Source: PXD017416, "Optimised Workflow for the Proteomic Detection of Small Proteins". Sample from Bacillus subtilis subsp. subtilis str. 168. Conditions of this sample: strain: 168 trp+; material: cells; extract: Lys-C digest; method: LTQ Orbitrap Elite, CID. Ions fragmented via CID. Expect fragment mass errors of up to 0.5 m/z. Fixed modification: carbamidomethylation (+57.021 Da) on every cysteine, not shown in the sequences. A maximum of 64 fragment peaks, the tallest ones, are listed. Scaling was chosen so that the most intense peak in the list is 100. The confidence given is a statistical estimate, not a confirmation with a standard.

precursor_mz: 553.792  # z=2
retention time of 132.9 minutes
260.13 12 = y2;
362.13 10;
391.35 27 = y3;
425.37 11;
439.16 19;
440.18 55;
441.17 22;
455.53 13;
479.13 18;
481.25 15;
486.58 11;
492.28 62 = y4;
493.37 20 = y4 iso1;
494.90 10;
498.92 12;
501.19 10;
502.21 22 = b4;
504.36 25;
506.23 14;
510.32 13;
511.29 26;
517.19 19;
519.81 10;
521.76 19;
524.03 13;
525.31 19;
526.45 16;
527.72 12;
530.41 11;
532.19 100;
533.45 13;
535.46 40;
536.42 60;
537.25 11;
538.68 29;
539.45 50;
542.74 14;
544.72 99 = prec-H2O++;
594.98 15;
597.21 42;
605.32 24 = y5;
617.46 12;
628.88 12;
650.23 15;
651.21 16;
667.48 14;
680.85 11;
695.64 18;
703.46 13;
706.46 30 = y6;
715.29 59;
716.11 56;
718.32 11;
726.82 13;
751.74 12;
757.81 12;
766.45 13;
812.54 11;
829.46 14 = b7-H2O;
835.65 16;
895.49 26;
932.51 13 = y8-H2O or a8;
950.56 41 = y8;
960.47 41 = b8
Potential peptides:
- [+43.0058]-LDETLTMLK [very likely]
Chemical formula: C47H83N11O17S | Source protein: Putative aminopeptidase YsdC (ysdC, P94521) | Organism: Bacillus subtilis | Measured neutral mass: 1105.569 Da | Residues whose order the peaks leave open: D2-E3